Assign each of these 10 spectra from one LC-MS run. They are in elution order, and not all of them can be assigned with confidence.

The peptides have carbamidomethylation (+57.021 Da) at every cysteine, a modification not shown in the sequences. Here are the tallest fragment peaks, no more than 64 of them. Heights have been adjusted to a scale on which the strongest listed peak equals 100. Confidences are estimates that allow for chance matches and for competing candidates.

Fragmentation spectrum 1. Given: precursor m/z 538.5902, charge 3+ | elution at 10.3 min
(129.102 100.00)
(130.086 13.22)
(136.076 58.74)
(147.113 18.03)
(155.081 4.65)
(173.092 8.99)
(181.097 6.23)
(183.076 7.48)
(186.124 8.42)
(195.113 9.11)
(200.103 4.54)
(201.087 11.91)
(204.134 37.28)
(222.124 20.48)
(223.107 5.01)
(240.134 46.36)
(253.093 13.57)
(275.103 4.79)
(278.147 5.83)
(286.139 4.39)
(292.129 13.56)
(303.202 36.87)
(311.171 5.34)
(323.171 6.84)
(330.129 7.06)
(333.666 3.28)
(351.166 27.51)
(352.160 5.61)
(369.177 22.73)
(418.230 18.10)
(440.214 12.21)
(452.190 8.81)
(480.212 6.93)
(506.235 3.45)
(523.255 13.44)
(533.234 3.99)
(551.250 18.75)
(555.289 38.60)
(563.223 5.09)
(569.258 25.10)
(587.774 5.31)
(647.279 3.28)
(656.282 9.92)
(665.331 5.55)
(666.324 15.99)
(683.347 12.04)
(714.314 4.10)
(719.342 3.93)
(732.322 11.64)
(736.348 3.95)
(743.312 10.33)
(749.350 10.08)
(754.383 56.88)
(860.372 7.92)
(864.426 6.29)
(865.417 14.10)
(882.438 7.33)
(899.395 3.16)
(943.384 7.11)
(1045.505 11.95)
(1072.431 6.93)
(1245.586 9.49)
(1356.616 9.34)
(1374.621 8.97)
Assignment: [Glu->pyro-Glu]-EKEAEYQAQHDVGK [0.75]
Assigned peaks: 129.102 [y1-H2O+] | 130.086 [y1-NH3+] | 136.076 [imm(Y)] | 147.113 [y1+] | 173.092 [EA-CO internal] | 183.076 [EA-H2O internal] | 186.124 [y2-H2O+] | 200.103 [QA internal] | 201.087 [EA internal] | 204.134 [y2+] | 222.124 [b2-H2O+] | 223.107 [b2-NH3+] | 240.134 [b2+] | 253.093 [HD internal] | 278.147 [y5++] | 292.129 [YQ internal] | 303.202 [y3+] | 330.129 [EAE internal] | 333.666 [y6-NH3++] | 351.166 [b3-H2O+] | 352.160 [HDV internal] | 369.177 [b3+] | 418.230 [y4+] | 440.214 [b4+] | 452.190 [AQHD internal] | 523.255 [y9++] | 551.250 [b5-H2O+] | 555.289 [y5+] | 569.258 [b5+] | 587.774 [y10++] | 647.279 [b11-H2O++] | 656.282 [b11++] | 665.331 [y6-H2O+] | 666.324 [y6-NH3+] | 683.347 [y6+] | 714.314 [b6-H2O+] | 732.322 [b6+] | 754.383 [y7+] | 860.372 [b7+] | 864.426 [y8-H2O+] | 865.417 [y8-NH3+] | 882.438 [y8+] | 1045.505 [y9+] | 1245.586 [y11+] | 1356.616 [y12-H2O+] | 1374.621 [y12+]

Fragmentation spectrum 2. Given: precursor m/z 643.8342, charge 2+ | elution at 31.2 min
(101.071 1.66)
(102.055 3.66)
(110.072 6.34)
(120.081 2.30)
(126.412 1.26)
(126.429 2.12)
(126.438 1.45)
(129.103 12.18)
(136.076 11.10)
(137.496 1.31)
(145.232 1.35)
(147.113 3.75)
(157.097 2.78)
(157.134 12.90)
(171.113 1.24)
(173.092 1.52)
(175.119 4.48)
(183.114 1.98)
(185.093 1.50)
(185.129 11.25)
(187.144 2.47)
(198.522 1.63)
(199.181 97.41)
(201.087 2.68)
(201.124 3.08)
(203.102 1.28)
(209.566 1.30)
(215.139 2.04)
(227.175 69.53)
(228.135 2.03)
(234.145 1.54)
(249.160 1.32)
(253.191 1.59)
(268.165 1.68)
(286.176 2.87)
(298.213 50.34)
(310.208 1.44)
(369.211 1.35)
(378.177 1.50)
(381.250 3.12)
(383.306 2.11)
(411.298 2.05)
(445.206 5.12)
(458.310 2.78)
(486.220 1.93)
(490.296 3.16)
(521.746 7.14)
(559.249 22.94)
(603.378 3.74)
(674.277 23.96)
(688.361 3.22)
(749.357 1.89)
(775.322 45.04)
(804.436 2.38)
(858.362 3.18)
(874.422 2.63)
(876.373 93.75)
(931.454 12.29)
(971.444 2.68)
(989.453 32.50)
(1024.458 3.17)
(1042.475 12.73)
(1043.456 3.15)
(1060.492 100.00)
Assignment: LIALTTDNN[Ammonia-loss]GGSK [0.60]; alternatively LIALTTDN[Ammonia-loss]NGGSK [0.15]
Assigned peaks (best match): 129.103 [y1-H2O+] | 147.113 [y1+] | 157.134 [IA-CO internal] | 185.093 [TT-H2O internal] | 185.129 [IA internal] | 187.144 [LT-CO internal] | 199.181 [a2+] | 203.102 [TT internal] | 215.139 [LT internal] | 227.175 [b2+] | 234.145 [y2+] | 268.165 [ALT-H2O internal] | 286.176 [ALT internal] | 298.213 [b3+] | 411.298 [b4+] | 445.206 [y5+] | 486.220 [y10-H2O++] | 521.746 [y11-H2O++] | 559.249 [y6+] | 674.277 [y7+] | 775.322 [y8+] | 858.362 [y9-H2O+] | 876.373 [y9+] | 971.444 [y10-H2O+] | 989.453 [y10+] | 1042.475 [y11-H2O+] | 1043.456 [y11-NH3+] | 1060.492 [y11+]

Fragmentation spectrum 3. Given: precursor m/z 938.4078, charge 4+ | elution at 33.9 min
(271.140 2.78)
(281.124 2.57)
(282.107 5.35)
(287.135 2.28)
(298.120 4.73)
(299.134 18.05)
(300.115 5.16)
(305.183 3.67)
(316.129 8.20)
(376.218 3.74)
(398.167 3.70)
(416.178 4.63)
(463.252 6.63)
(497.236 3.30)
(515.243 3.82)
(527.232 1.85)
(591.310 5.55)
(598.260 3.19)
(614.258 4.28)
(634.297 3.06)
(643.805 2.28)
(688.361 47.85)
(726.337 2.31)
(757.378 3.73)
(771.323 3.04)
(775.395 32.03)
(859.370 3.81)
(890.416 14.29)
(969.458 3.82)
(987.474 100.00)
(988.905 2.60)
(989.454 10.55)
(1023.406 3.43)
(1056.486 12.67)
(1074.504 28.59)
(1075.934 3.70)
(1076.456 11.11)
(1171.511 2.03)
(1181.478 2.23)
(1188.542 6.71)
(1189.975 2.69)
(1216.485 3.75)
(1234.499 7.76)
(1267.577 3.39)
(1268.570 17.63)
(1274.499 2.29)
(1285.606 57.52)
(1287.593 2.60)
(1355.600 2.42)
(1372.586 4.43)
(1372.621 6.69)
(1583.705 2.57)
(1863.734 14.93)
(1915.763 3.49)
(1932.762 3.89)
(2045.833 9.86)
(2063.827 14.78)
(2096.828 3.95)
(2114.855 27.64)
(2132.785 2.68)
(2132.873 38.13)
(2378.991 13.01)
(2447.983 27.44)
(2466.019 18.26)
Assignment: AQSEVTQN[Deamidated]GVNHHDDDDLSSPMSPNSPDSPGASAASK [0.90]
Modified residues: deamidation on N8
Chemical formula: C150H232N46O65S
Precursor error: +1.0 ppm
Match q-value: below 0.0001
Source protein: Uncharacterized protein (SMACR_03978, A0A8S9A0S3)
Residues: 20-56
Order not shown by the fragments: A1-S3, T6-N8, G9-D17, P21-M22, G31-A32, A35-K37
Assigned peaks: 271.140 [GVN internal] | 281.124 [SPN-H2O internal] | 287.135 [b3+] | 299.134 [SPN internal] | 305.183 [y3+] | 376.218 [y4+] | 398.167 [b4-H2O+] | 416.178 [b4+] | 463.252 [y5+] | 497.236 [b5-H2O+] | 515.243 [b5+] | 591.310 [y7+] | 614.258 [PMSPNS internal] | 634.297 [y14-H2O++] | 688.361 [y8+] | 726.337 [b7-H2O+] | 757.378 [y9-H2O+] | 775.395 [y9+] | 859.370 [b8+] | 890.416 [y10+] | 969.458 [y11-H2O+] | 987.474 [y11+] | 988.905 [b18++] | 1023.406 [b19-H2O++] | 1056.486 [y12-H2O+] | 1074.504 [y12+] | 1075.934 [b20++] | 1171.511 [y13-NH3+] | 1181.478 [b22-NH3++] | 1188.542 [y13+] | 1189.975 [b22++] | 1234.499 [y25-NH3++] | 1267.577 [y14-H2O+] | 1268.570 [y14-NH3+] | 1285.606 [y14+] | 1355.600 [y15-NH3+] | 1372.621 [y15+] | 1583.705 [y17-NH3+] | 1863.734 [b17+] | 2045.833 [b19-H2O+] | 2063.827 [b19+] | 2132.873 [b20-H2O+] | 2378.991 [b22+] | 2447.983 [b23-H2O+] | 2466.019 [b23+]

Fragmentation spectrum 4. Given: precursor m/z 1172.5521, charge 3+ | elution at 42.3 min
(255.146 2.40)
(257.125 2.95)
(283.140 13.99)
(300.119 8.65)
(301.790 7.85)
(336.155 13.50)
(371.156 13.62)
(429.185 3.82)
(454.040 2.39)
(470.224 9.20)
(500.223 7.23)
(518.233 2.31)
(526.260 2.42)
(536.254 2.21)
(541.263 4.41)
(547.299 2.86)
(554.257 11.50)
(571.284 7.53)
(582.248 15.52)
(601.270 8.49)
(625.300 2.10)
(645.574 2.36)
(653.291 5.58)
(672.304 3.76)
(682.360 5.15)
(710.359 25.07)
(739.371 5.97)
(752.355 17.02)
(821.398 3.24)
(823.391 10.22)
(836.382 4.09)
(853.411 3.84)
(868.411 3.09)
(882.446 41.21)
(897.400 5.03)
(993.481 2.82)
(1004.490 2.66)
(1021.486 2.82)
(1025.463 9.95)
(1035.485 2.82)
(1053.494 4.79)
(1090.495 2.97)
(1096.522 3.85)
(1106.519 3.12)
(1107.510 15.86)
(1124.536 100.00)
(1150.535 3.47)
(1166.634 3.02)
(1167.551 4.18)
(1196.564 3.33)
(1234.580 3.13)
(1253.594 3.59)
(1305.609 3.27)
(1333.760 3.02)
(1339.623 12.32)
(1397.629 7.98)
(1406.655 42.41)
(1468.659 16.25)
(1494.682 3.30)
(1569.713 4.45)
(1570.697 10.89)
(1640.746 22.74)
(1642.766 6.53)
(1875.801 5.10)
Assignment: AGQEGKPNDQVPGGAPSDAVATESNQQPIAHGAYPG [0.90]
Modified residues: none
Chemical formula: C148H227N45O55
Precursor error: -0.1 ppm
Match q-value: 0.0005
Source protein: RRM domain-containing protein (SMACR_00702, A0A8S8ZWS9)
Residues: 240-275
Order not shown by the fragments: A1-Q3, E4-K6, P7-D9, P12-A15, S17-V20, S24-Q26, P28-I29, H31-A33, Y34-G36
Assigned peaks: 257.125 [b3+] | 283.140 [PGGA internal] | 300.119 [PSD internal] | 336.155 [y3+] | 371.156 [APSD internal] | 429.185 [HGAY internal] | 470.224 [PSDAV internal] | 541.263 [PSDAVA internal] | 547.299 [PIAHGA internal] | 554.257 [b6-NH3+] | 571.284 [b6+] | 601.270 [y6+] | 672.304 [y7+] | 752.355 [b16++] | 882.446 [y9+] | 897.400 [b9+] | 993.481 [y10-NH3+] | 1025.463 [b10+] | 1106.519 [b11-H2O+] | 1107.510 [b11-NH3+] | 1124.536 [b11+] | 1196.564 [y25++] | 1253.594 [b26++] | 1339.623 [y13+] | 1406.655 [b15+] | 1468.659 [y14+] | 1569.713 [y15+] | 1640.746 [y16+]

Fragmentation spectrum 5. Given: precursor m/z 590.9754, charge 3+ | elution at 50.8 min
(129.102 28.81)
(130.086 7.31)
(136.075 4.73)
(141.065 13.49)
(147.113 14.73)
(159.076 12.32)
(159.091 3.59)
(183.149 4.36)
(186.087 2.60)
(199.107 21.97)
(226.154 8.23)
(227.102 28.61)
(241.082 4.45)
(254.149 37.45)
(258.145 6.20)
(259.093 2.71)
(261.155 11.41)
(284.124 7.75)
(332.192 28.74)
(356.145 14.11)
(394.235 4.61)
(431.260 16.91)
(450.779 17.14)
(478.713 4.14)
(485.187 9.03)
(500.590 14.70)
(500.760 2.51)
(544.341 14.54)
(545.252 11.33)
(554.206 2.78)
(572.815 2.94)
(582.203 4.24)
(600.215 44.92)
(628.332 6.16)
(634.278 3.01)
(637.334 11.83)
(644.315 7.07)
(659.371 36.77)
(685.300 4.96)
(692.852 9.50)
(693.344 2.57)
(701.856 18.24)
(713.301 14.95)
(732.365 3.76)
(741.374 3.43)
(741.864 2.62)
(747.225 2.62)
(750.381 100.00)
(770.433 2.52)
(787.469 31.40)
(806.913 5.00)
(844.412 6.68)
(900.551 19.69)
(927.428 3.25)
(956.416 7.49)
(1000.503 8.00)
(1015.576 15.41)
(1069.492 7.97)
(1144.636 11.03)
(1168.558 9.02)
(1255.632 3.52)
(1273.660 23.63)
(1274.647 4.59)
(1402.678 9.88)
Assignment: GTLPEEEDIKDIVGQK [0.99]
Modified residues: none
Chemical formula: C76H127N19O29
Precursor error: -0.2 ppm
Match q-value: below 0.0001
Source protein: Elongation factor 2 (SMACR_00852, A0A8S9A7J5)
Residues: 79-94
Order not shown by the fragments: G1-T2, G14-Q15
Assigned peaks: 129.102 [y1-H2O+] | 130.086 [y1-NH3+] | 141.065 [b2-H2O+] | 147.113 [y1+] | 159.076 [b2+] | 186.087 [GQ internal] | 199.107 [PE-CO internal] | 227.102 [PE internal] | 241.082 [EE-H2O internal] | 254.149 [b3-H2O+] | 258.145 [y2-NH3+] | 259.093 [EE internal] | 332.192 [y3+] | 356.145 [PEE internal] | 394.235 [y7++] | 431.260 [y4+] | 450.779 [y8++] | 485.187 [PEEE internal] | 500.590 [y13+++] | 544.341 [y5+] | 572.815 [y10++] | 600.215 [PEEED internal] | 628.332 [y11-H2O++] | 637.334 [y11++] | 659.371 [y6+] | 692.852 [y12-H2O++] | 693.344 [y12-NH3++] | 701.856 [y12++] | 713.301 [PEEEDI internal] | 741.374 [y13-H2O++] | 741.864 [y13-NH3++] | 750.381 [y13++] | 770.433 [y7-NH3+] | 787.469 [y7+] | 900.551 [y8+] | 1015.576 [y9+] | 1273.660 [y11+]

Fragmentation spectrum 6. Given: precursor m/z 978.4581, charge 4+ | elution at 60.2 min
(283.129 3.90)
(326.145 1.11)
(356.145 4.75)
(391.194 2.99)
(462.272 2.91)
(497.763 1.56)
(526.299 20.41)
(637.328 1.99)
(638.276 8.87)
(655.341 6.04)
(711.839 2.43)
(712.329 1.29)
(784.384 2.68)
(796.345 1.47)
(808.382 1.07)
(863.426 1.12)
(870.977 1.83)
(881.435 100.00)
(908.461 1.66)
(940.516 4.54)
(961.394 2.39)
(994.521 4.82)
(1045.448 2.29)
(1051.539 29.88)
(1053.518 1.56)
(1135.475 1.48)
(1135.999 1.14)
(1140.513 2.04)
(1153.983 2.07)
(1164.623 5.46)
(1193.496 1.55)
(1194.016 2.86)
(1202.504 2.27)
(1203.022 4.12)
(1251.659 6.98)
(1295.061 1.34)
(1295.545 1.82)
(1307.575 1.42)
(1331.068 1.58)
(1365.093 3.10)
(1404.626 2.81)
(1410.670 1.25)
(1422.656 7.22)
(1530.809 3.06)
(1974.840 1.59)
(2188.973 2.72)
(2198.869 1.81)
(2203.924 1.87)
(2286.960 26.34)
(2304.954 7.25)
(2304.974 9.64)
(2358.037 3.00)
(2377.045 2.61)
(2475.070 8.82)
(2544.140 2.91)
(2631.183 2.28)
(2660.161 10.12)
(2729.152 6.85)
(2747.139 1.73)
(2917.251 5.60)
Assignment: VKYAPPHDEGGSTT[Phospho]PEDLDNTVANASLGLPEEPGQPK [0.45]; alternatively VKYAPPHDEGGS[Phospho]TTPEDLDNTVANASLGLPEEPGQPK [0.35]; alternatively VKYAPPHDEGGST[Phospho]TPEDLDNTVANASLGLPEEPGQPK [0.10]
Source protein: Phosphoinositide phospholipase C (SMACR_07075, A0A8S8ZLH2)
Residues: 401-437
Assigned peaks (best match): 356.145 [PEE internal] | 462.272 [b4+] | 497.763 [y9++] | 526.299 [y5+] | 637.328 [y6-H2O+] | 638.276 [PEEPGQ internal] | 655.341 [y6+] | 711.839 [b14-H3PO4++] | 784.384 [y7+] | 863.426 [y8-H2O+] | 881.435 [y8+] | 908.461 [b8+] | 994.521 [y9+] | 1045.448 [b19++] | 1051.539 [y10+] | 1164.623 [y11+] | 1194.016 [b22-NH3++] | 1251.659 [y12+] | 1295.061 [b24++] | 1365.093 [b26-H2O++] | 1422.656 [b14-H3PO4+] | 1974.840 [b18+] | 2203.924 [b20+] | 2286.960 [b21-H2O+] | 2304.974 [b21+] | 2475.070 [b23+] | 2660.161 [b25+] | 2729.152 [b26-H2O+]

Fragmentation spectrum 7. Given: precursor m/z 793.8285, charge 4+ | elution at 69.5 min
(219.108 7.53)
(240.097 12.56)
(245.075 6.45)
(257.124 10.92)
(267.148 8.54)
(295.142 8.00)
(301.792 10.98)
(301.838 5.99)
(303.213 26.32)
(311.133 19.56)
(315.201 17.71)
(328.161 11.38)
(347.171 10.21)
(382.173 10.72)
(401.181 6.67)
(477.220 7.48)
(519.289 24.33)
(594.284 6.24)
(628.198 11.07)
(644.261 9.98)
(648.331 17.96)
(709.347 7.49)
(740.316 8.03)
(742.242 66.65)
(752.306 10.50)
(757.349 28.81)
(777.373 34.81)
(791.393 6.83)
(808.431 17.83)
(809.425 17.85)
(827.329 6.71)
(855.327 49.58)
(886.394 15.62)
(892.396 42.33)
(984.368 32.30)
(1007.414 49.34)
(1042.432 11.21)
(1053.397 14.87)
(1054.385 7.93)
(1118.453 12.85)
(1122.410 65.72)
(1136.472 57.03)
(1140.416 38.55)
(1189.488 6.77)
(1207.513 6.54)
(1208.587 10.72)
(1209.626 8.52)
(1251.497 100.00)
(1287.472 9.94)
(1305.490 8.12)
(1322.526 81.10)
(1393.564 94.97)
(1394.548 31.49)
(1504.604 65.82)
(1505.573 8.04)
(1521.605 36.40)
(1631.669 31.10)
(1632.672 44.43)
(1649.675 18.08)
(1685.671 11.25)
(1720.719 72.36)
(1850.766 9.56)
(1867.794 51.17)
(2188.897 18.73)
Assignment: YPS[Phospho]AENLESSFFAQQAADEDDEESEKR [0.90]
Modified residues: phosphorylation on S3
Chemical formula: C130H191N34O57P
Precursor error: +0.6 ppm
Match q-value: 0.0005
Source protein: Mannose-1-phosphate guanyltransferase (SMACR_06963, A0A8S8ZJ48)
Residues: 229-255
Order not shown by the fragments: Y1-E5, S9-F11, S24-E25, K26-R27
Assigned peaks: 245.075 [DE internal] | 257.124 [QQ internal] | 267.148 [FF-CO internal] | 295.142 [FF internal] | 303.213 [y2+] | 328.161 [AQQ internal] | 347.171 [FAQ internal] | 382.173 [SFF internal] | 401.181 [b4-H3PO4+] | 519.289 [y4+] | 628.198 [b5+] | 644.261 [b6-H3PO4+] | 648.331 [y5+] | 742.242 [b6+] | 752.306 [y13-H2O++] | 757.349 [b7-H3PO4+] | 777.373 [y6+] | 827.329 [a7+] | 855.327 [b7+] | 886.394 [b8-H3PO4+] | 892.396 [y7+] | 984.368 [b8+] | 1007.414 [y8+] | 1042.432 [y18-H2O++] | 1053.397 [b9-H2O+] | 1054.385 [b9-NH3+] | 1118.453 [y9-H2O+] | 1136.472 [y9+] | 1140.416 [b10-H2O+] | 1207.513 [b11-H3PO4+] | 1251.497 [y10+] | 1287.472 [b11-H2O+] | 1305.490 [b11+] | 1322.526 [y11+] | 1393.564 [y12+] | 1504.604 [y13-NH3+] | 1505.573 [b13-H2O+] | 1521.605 [y13+] | 1631.669 [y14-H2O+] | 1632.672 [y14-NH3+] | 1649.675 [y14+] | 1720.719 [y15+] | 1850.766 [b16+] | 1867.794 [y16+] | 2188.897 [y19+]

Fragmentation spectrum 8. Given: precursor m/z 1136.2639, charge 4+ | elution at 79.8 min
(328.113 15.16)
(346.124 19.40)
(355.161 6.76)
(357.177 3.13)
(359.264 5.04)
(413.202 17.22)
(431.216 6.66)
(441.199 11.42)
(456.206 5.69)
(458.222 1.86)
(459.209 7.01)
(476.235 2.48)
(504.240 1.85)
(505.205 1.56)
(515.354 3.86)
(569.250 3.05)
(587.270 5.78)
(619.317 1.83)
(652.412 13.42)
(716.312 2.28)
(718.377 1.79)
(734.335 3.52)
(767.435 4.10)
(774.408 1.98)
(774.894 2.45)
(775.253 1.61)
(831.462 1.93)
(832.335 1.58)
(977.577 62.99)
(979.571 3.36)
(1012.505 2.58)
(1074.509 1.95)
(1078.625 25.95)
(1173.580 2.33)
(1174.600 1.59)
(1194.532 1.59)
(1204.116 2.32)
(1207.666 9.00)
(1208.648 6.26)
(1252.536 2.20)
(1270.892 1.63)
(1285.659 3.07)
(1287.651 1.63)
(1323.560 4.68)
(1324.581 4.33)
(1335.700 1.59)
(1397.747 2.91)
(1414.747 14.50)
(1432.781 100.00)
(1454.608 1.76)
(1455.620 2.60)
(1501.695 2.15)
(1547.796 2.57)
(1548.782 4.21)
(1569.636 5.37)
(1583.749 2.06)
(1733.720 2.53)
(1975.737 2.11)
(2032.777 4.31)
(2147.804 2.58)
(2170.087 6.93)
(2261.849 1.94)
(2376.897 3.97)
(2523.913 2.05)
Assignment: ETDIQFNDN[Deamidated]GDQYDMADYHVFSTSSLDPQETPIDHGVVLK [0.35]; alternatively ETDIQFNDNGDQYDMADYHVFSTSSLDPQETPIDHGVVLK selected as M+1 [0.25]; alternatively ETDIQFN[Deamidated]DNGDQYDMADYHVFSTSSLDPQETPIDHGVVLK [0.20]
Assigned peaks (best match): 328.113 [b3-H2O+] | 346.124 [b3+] | 355.161 [PQE internal] | 357.177 [DIQ internal] | 359.264 [y3+] | 413.202 [SLDP internal] | 431.216 [a4+] | 441.199 [b4-H2O+] | 456.206 [PQET internal] | 458.222 [TDIQ internal] | 459.209 [b4+] | 505.205 [QFND internal] | 515.354 [y5+] | 569.250 [b5-H2O+] | 587.270 [b5+] | 619.317 [PIDHGV internal] | 652.412 [y6+] | 734.335 [b6+] | 767.435 [y7+] | 774.408 [y14++] | 977.577 [y9+] | 1078.625 [y10+] | 1207.666 [y11+] | 1432.781 [y13+] | 1547.796 [y14+] | 2170.087 [y20+]

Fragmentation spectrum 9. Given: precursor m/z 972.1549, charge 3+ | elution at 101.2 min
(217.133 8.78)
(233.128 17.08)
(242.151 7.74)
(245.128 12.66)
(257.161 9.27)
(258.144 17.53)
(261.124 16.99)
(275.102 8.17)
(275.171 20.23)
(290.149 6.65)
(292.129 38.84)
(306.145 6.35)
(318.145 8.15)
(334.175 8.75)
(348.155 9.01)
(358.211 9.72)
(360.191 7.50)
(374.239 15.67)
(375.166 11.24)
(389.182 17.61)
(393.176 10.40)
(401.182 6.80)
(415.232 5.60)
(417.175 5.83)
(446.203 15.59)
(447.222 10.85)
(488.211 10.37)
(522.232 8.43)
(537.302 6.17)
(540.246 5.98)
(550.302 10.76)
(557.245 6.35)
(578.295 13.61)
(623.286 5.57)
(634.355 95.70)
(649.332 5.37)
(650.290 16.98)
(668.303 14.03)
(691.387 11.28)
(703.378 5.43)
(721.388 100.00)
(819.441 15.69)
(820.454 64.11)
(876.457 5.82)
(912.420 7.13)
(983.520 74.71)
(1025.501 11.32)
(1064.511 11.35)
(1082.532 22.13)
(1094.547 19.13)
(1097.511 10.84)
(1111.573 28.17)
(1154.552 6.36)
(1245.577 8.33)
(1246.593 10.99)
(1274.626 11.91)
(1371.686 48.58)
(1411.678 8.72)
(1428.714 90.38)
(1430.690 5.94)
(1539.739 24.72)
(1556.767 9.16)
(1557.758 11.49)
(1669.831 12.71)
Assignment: YQTFGAPFLGYLQGPYQYVSPYVQK [0.99]
Modified residues: none
Chemical formula: C142H196N30O37
Precursor error: +1.7 ppm
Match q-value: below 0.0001
Source protein: CAP20 protein (SMACR_08248, A0A8S8ZSI2)
Residues: 60-84
Order not shown by the fragments: Y1-Q2, G5-A6, P7-F8, Q24-K25
Assigned peaks: 217.133 [PF-CO internal] | 233.128 [PY-CO internal] | 242.151 [LQ internal] | 245.128 [PF internal] | 257.161 [y2-H2O+] | 258.144 [y2-NH3+] | 261.124 [PY internal] | 275.102 [b2-NH3+] | 275.171 [y2+] | 292.129 [b2+] | 306.145 [TFG internal] | 318.145 [GPY internal] | 334.175 [LGY internal] | 348.155 [SPY internal] | 358.211 [PFL internal] | 360.191 [PYV internal] | 374.239 [y3+] | 375.166 [b3-H2O+] | 389.182 [PYQ internal] | 393.176 [b3+] | 415.232 [PFLG internal] | 446.203 [QGPY internal] | 447.222 [YVSP internal] | 522.232 [b4-H2O+] | 537.302 [y4+] | 540.246 [b4+] | 578.295 [PFLGY internal] | 634.355 [y5+] | 650.290 [b6-H2O+] | 668.303 [b6+] | 703.378 [y6-H2O+] | 721.388 [y6+] | 820.454 [y7+] | 912.420 [b8+] | 983.520 [y8+] | 1025.501 [b9+] | 1064.511 [b10-H2O+] | 1082.532 [b10+] | 1094.547 [y9-NH3+] | 1111.573 [y9+] | 1245.577 [b11+] | 1274.626 [y10+] | 1371.686 [y11+] | 1411.678 [y12-NH3+] | 1428.714 [y12+] | 1539.739 [y13-NH3+] | 1556.767 [y13+] | 1557.758 [y13+ iso1] | 1669.831 [y14+]

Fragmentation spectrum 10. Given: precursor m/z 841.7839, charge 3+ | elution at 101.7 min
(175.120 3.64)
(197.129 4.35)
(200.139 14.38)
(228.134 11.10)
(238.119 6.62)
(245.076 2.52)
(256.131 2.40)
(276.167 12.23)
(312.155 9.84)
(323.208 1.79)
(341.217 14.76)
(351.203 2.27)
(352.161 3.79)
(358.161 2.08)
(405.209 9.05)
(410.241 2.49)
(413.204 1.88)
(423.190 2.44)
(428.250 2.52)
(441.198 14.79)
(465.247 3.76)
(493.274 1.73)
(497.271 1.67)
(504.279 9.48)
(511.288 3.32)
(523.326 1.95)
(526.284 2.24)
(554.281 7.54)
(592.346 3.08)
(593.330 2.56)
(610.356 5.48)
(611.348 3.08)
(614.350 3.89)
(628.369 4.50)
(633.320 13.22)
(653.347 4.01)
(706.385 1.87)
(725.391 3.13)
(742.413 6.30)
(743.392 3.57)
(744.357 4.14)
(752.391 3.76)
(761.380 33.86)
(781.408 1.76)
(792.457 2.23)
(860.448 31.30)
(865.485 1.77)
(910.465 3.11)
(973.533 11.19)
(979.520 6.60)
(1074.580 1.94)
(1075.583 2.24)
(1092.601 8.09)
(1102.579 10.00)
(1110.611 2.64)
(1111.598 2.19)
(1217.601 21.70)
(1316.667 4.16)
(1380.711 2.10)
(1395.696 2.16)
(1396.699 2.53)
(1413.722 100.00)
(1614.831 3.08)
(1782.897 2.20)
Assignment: NLLSTVNPASIPVDELVQEVETR [0.75]
Assigned peaks: 175.120 [y1+] | 197.129 [PV internal] | 200.139 [a2+] | 228.134 [b2+] | 238.119 [PAS-H2O internal] | 245.076 [DE internal] | 256.131 [PAS internal] | 276.167 [y2+] | 312.155 [PVD internal] | 323.208 [b3-H2O+] | 341.217 [b3+] | 358.161 [DEL internal] | 405.209 [y3+] | 410.241 [b4-H2O+] | 428.250 [b4+] | 441.198 [PVDE internal] | 504.279 [y4+] | 511.288 [b5-H2O+] | 554.281 [PVDEL internal] | 610.356 [b6-H2O+] | 628.369 [b6+] | 633.320 [y5+] | 653.347 [PVDELV internal] | 742.413 [b7+] | 744.357 [y6-NH3+] | 761.380 [y6+] | 860.448 [y7+] | 973.533 [y8+] | 979.520 [b10-H2O+] | 1092.601 [b11-H2O+] | 1102.579 [y9+] | 1110.611 [b11+] | 1217.601 [y10+] | 1316.667 [y11+] | 1396.699 [y12-NH3+] | 1413.722 [y12+]

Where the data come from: Organism(s): Sordaria macrospora. Sample details: strain: R19027 (wild type); genotype: wild type; genome: PRJNA391581; material: mycelium; time: 7 days; medium: BMM liquid medium; method: trypsin digestion, pH 8. Proteins were proteolysed with trypsin.